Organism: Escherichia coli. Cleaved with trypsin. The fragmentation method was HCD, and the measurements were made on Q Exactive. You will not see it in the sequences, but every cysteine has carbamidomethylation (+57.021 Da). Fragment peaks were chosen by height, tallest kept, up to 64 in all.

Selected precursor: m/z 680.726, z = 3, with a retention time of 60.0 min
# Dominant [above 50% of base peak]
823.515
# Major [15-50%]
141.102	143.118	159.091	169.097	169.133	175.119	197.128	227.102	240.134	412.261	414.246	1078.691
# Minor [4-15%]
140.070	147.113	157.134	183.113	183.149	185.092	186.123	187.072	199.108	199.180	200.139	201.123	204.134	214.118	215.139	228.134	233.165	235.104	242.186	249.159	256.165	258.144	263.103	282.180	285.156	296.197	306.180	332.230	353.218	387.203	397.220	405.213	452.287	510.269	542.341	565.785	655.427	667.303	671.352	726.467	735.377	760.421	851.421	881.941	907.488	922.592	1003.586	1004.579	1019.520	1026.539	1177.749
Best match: EKFDFPVVGVVPAIKPAAR
Conf.: near certain
Calculated mass: 2039.1568 Da
Species: Escherichia coli
Measured neutral mass: 2039.156 Da
Order not shown by the fragments: E1-K2, D4-F5, P6-V7, P16-A18
Annotated peaks: 141.102 is internal-PA-CO, 169.097 is internal-PA, 169.133 is internal-PV-CO, 175.119 is y1, 197.128 is internal-PV, 240.134 is b2-H2O, 242.186 is internal-IK, 256.165 is internal-VVG, 258.144 is b2, 263.103 is internal-FD, 282.180 is internal-PAI, 296.197 is internal-PVV, 353.218 is internal-PVVG, 387.203 is b3-H2O, 397.220 is y4-NH3, 405.213 is b3, 412.261 is y8^2+, 414.246 is y4, 452.287 is internal-PVVGV, 510.269 is b9^2+, 542.341 is y5, 655.427 is y6, 667.303 is b5, 726.467 is y7, 823.515 is y8, 922.592 is y9, 1019.520 is b9, 1078.691 is y11, 1177.749 is y12